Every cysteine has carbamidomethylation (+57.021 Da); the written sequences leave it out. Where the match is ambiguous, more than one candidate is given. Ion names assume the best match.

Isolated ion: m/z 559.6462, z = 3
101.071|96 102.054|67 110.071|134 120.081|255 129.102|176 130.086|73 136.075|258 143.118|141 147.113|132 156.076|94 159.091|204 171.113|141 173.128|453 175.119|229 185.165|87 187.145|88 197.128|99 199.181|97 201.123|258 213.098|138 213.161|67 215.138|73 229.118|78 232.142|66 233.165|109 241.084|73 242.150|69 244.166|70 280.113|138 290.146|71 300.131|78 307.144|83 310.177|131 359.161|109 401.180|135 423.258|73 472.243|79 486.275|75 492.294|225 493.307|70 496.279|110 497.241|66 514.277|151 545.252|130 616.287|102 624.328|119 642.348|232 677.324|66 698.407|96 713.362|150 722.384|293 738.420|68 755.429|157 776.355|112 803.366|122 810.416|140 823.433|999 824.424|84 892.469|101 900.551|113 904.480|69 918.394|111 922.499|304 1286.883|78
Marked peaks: 147.113 (y1 +K), 310.177 (y2 +Y), 423.258 (y3 +I), 722.384 (y6 +GNQ), 823.433 (y7 +T), 922.499 (y8 +V), 171.113 (b2 +VA), 642.348 (b6), 755.429 (b7 +L), 129.102 (y1-18), 130.086 (y1-17), 904.480 (y8-18), 496.279 (b5-18), 624.328 (b6-18), 143.118 (a2), 300.131 (int. GNQ), 401.180 (int. TGNQ), 472.243 (int. LTEQ), 101.071 (immonium Q), 102.054 (immonium E), 136.075 (immonium Y)
Likeliest peptide: VALTEQLVTGNQIYK
Est. probability: 99%
Mods: none
Elemental formula: C75H125N19O24
Mass error: +1.4 ppm
Explained intensity: 43%
Bonds covered: 8 of 14
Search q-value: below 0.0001
Protein: Uncharacterized protein (TGME49_212090, S8GEJ3)
Residues: 228-242
Species: Toxoplasma gondii
Neutral mass: 1675.917 Da

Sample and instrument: The sample comes from Toxoplasma gondii ME49. The proteins underwent trypsin digestion. Recorded on Orbitrap Eclipse.